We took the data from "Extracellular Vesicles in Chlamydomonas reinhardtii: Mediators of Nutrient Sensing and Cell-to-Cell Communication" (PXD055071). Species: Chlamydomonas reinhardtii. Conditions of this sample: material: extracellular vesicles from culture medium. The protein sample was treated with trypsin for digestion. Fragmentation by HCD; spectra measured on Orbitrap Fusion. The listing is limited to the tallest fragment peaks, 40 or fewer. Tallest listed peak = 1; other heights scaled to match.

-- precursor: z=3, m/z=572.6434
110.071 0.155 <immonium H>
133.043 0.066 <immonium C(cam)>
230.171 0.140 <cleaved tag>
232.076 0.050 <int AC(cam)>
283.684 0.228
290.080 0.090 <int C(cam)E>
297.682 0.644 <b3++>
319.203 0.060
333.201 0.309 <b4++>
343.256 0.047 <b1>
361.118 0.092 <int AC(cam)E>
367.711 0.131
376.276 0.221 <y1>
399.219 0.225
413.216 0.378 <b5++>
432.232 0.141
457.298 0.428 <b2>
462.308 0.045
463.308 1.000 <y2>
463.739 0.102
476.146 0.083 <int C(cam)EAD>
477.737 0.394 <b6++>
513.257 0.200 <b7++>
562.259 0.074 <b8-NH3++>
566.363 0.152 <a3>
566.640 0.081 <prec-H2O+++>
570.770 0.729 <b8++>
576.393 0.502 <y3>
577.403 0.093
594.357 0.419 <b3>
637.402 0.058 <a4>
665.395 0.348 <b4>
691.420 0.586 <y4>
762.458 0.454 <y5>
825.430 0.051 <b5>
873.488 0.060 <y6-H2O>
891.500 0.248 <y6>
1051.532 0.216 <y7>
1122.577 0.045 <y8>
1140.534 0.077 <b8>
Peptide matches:
1) (tmt)-LNHAC(cam)EADISK(tmt) (prob. 99%)
Modified residues: a TMT 6/10/11-plex tag on the N-terminus, carbamidomethylation on C5 and a TMT 6/10/11-plex tag on K11 | Elemental formula: C67[13C]8H124N18[15N]2O23S | Error: +0.3 ppm | Cleavages seen: 10 of 10 | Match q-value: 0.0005 | Source protein: Golgi apparatus protein 1 (CHLRE_01g005050v5, A8JFZ2) | Precursor neutral mass: 1714.908 Da | Order not shown by the fragments: none